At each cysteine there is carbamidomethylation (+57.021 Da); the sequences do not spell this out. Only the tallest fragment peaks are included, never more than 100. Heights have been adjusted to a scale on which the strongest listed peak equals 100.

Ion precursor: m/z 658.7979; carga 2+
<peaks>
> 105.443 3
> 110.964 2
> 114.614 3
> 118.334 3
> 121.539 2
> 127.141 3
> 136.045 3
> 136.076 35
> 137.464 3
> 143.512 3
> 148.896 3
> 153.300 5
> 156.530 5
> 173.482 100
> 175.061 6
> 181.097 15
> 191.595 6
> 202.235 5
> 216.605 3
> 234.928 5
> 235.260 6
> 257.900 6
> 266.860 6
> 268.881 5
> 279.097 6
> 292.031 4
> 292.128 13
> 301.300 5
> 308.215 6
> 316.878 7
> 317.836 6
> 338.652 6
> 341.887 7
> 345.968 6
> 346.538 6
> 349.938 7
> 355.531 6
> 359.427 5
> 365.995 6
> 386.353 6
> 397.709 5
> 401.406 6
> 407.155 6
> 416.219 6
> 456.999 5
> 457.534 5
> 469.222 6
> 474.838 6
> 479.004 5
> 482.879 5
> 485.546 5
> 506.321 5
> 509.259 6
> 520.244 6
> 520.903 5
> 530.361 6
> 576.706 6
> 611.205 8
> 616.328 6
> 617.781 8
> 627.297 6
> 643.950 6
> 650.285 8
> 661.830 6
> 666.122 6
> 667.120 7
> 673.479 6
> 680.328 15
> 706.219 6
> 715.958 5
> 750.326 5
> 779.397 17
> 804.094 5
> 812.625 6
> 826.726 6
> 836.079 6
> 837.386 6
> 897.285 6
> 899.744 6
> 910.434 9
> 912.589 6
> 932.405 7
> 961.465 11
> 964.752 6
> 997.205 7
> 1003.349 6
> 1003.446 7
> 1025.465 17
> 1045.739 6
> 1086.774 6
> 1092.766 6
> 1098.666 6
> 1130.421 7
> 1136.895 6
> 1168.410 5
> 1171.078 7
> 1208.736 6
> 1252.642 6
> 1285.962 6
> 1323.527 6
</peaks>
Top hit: YQDMVEEM(+15.99)KK
Match probability: 90%
PTMs: oxidation on M8
Calculated mass: 1315.5788 Da
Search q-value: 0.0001
Explained peaks: 136.08 [immonium Y], 292.13 [b2], 407.16 [b3], 616.33 [y5-CH4SO], 650.29 [p-NH3++], 680.33 [y5], 779.40 [y6], 910.43 [y7], 961.47 [y8-CH4SO], 1025.47 [y8]

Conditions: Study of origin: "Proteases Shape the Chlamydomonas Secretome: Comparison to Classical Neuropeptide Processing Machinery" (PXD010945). Biological source: Chlamydomonas reinhardtii. Conditions of this sample: material: soluble secretome of mating gametes; extract: SDS-PAGE gel slice, tryptic digest. Enzyme: trypsin. Spectra were acquired by HCD fragmentation; the instrument was Orbitrap Fusion.